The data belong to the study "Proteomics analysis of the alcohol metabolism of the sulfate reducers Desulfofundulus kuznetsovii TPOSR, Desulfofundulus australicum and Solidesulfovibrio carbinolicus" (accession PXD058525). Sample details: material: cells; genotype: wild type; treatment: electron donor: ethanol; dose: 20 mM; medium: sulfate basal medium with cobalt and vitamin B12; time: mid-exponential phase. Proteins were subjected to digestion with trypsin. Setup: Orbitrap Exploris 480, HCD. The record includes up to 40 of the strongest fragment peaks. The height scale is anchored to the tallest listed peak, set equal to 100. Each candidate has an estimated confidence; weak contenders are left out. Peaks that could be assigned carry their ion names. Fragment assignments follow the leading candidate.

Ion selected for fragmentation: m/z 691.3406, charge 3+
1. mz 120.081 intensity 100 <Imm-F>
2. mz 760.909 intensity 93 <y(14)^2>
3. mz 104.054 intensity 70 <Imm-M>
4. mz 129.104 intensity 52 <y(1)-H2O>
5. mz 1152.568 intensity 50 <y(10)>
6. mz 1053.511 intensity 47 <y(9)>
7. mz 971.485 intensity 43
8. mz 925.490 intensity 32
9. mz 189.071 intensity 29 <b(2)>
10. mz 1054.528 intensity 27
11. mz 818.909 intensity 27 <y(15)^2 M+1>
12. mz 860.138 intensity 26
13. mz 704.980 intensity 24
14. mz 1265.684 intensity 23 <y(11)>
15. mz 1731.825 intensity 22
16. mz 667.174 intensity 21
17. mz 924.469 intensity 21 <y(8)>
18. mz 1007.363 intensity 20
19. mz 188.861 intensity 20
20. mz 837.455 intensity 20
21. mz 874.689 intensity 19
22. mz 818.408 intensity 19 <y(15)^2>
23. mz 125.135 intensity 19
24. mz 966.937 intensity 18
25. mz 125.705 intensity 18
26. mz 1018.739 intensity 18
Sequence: MGFTDPSALVESFSGGWRK (confidence 0.90)
Mods: none
Matched intensity: 60%
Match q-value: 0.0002
Neutral mass: 2071.000 Da